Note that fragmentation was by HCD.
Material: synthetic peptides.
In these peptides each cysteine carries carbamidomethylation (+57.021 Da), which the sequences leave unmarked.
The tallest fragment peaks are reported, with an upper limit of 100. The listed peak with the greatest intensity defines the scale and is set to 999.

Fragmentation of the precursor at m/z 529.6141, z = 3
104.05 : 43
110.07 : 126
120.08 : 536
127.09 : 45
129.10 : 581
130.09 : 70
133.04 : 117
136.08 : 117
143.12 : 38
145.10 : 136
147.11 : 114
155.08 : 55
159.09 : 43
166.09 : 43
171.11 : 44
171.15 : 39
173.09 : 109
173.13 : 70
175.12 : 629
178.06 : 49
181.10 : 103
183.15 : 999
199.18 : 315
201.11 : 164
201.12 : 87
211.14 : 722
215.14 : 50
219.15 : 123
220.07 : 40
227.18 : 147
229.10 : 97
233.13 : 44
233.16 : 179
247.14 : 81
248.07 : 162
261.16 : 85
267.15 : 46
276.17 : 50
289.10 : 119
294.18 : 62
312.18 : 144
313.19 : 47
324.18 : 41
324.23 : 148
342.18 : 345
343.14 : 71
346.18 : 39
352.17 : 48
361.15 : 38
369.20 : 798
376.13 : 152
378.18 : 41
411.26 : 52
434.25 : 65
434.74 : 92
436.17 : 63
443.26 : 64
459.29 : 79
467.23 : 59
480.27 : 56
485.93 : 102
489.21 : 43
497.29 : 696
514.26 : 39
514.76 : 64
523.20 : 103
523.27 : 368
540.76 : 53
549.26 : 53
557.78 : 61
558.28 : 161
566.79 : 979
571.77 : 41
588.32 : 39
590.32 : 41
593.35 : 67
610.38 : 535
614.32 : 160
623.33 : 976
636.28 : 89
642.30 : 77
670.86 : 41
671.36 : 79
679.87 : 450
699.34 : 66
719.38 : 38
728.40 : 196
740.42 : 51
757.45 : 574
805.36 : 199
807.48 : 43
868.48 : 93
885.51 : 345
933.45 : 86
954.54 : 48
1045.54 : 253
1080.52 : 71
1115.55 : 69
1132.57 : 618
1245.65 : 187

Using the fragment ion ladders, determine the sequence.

The precursor is at m/z 529.6141, its charge is 3+, and its neutral mass is 1585.820 Da.

y series, read from the C-terminus, starting from water plus a proton (19.018):
y1 175.12: +156.10 = R
y2 312.18: +137.06 = H
y3 369.20: +57.02 = G
y4 497.29: +128.09 = K
y5 610.38: +113.09 = L/I
y6 757.45: +147.07 = F
y7 885.51: +128.06 = Q
y8 1045.54: +160.03 = C(+57.02)
y9 1132.57: +87.03 = S
y10 1245.65: +113.08 = L/I
From: last y ion; to: whole peptide (MH+); difference: 341.18 = unidentified residues

Series: b; read from: N-terminus; start: a proton (1.007):
b2 229.10: +228.09 = tentatively D + L/I, or E + V, or M + P, or N + N, order unknown
b3 342.18: +113.08 = L/I

From these steps alone: (228.09 Da)LLSCQFLKGHR. L = Leu or Ile.

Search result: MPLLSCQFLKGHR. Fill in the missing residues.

228.09 = MP (calculated 228.093)
The peptide's calculated mass is 1585.822 Da.

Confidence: confident
Ions assigned: 175.12 (y1), 312.18 (y2), 369.20 (y3), 497.29 (y4), 610.38 (y5), 757.45 (y6), 885.51 (y7), 443.26 (y7^2), 1045.54 (y8), 523.27 (y8^2), 1132.57 (y9), 566.79 (y9^2), 1245.65 (y10), 623.33 (y10^2), 679.87 (y11^2), 728.40 (y12^2), 485.93 (y12^3), 229.10 (b2), 342.18 (b3), 352.17 (y3-17), 480.27 (y4-17), 593.35 (y5-17), 740.42 (y6-17), 868.48 (y7-17), 434.74 (y7-17^2), 514.76 (y8-17^2), 1115.55 (y9-17), 557.78 (y9-18^2), 558.28 (y9-17^2), 614.32 (y10-18^2), 670.86 (y11-18^2), 671.36 (y11-17^2), 324.18 (b3-18), 201.11 (a2), 173.13 (internal LS-28), 183.15 (internal PL-28), 199.18 (internal LL-28), 201.12 (internal LS), 211.14 (internal PL), 220.07 (internal SC-28), 227.18 (internal LL), 233.16 (internal FL-28), 248.07 (internal SC), 261.16 (internal FL), 289.10 (internal CQ), 324.23 (internal PLL), 376.13 (internal SCQ), 411.26 (internal PLLS), 436.17 (internal CQF), 489.21 (internal LSCQ), 523.20 (internal SCQF), 104.05 (Imm-M), 110.07 (Imm-H), 120.08 (Imm-F), 133.04 (Imm-C(cam))